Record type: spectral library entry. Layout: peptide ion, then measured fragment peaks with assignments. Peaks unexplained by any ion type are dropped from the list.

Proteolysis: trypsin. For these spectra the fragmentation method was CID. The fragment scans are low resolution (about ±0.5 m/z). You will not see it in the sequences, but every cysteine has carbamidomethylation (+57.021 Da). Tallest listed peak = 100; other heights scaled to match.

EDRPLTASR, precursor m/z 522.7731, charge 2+
175.16 6 y1
262.21 3 y2
322.91 10 y6^2
333.29 6 y3
373.30 5 a3
383.35 13 b3-H2O or b7-H2O^2
392.11 38 b7^2 or y7-H2O^2
400.93 100 y7^2
434.34 19 y4
435.35 6 y4 iso1
547.33 9 y5
626.36 14 y6-H2O
644.42 92 y6
645.41 28 y6 iso1
694.41 4 b6-H2O
765.50 4 b7-H2O
766.45 6 b7-NH3
852.44 6 b8-H2O
870.45 8 b8
871.45 4 b8 iso1
Certainty: 99%

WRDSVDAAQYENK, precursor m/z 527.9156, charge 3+
261.19 7 y2
341.30 16 y5^2
376.79 23 y6^2
380.26 18 b6^2
390.24 16 y3
442.38 43 b8-H2O^2
451.32 88 b8^2
553.21 99 y4
554.25 23 y4 iso1
587.90 9 b10-H2O^2
596.98 22 b10^2
644.32 31 b5
645.35 8 b5 iso1
661.49 22 b11^2
663.36 8 y5-H2O
664.30 23 y5-NH3
665.37 7 y5-NH3 iso1
681.32 100 y5
682.32 23 y5 iso1
698.44 5 y12^2
718.65 27 b12^2
752.36 25 y6
753.34 9 y6 iso1
759.35 23 b6
760.35 11 b6 iso1
823.45 6 y7
830.36 25 b7
831.36 7 b7 iso1
883.40 5 b8-H2O
901.45 14 b8
902.46 5 b8 iso1
938.52 6 y8
Certainty: 99%